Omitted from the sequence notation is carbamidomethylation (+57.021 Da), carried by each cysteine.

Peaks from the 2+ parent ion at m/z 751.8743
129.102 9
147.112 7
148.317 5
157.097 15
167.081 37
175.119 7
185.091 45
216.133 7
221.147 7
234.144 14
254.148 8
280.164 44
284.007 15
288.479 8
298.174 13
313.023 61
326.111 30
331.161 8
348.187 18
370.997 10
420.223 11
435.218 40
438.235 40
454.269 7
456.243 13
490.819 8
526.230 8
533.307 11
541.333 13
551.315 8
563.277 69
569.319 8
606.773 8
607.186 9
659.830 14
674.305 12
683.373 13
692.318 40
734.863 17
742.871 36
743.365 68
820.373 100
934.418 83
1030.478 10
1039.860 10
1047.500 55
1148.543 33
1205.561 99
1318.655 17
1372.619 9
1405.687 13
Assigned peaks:
- 129.102: y1-H2O
- 147.112: y1
- 157.097: a2
- 167.081: b2-H2O
- 185.091: b2
- 216.133: y2-H2O
- 234.144: y2
- 280.164: b3-H2O
- 298.174: b3
- 331.161: y3-NH3
- 348.187: y3
- 435.218: y4
- 438.235: b5-H2O
- 456.243: b5
- 551.315: b6-H2O
- 563.277: y6
- 659.830: y14^2+
- 674.305: y7-H2O
- 683.373: b7
- 692.318: y7
- 742.871: p-H2O^2+
- 743.365: p-NH3^2+
- 820.373: y9
- 934.418: y10
- 1030.478: y11-NH3
- 1047.500: y11
- 1148.543: y12
- 1205.561: y13
- 1318.655: y14
- 1405.687: y15
Potential peptides:
1) PSLGTLNGAEGASNSK	99%
Modifications: none
Formula: C61H103N19O25
Precursor error: -2.1 ppm
Explained intensity: 78%
Bond coverage: 13 of 15
From protein: RUN domain-containing protein 3A (RUNDC3A, Q59EK9)
Order not shown by the fragments: G8-A9, G11-A12

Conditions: The sample derives from Homo sapiens. The fragments were produced by HCD.